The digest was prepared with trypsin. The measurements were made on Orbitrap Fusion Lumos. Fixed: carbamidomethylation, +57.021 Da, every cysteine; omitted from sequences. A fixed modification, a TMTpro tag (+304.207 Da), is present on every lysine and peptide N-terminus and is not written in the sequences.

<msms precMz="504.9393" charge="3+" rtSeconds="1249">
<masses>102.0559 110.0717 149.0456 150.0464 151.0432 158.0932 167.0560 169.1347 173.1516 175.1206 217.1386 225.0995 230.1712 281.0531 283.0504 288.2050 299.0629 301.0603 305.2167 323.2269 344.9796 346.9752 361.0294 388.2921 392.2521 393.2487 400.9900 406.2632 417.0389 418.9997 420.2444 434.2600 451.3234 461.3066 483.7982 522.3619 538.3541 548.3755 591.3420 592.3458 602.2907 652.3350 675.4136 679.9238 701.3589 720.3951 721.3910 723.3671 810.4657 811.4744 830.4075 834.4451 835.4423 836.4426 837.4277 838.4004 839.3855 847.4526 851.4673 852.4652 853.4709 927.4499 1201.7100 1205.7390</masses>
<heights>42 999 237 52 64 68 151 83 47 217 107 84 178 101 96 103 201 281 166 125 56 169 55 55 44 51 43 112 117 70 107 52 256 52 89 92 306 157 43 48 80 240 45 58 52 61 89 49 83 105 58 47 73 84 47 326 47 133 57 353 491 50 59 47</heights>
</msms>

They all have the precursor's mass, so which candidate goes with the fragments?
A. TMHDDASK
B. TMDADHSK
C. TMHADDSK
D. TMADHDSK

Answer: B
Matched b and y ions by option: 3 for A, 7 for B, 3 for C and 4 for D.

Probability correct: 0.99
Peak assignments:
| m/z | ion |
|---|---|
| 110.07 | imm H |
| 305.22 | whole tag |
| 406.26 | b1 |
| 451.32 | y1 |
| 538.35 | y2 |
| 652.34 | b3 |
| 675.41 | y3 |
| 723.37 | b4 |
| 838.40 | b5 |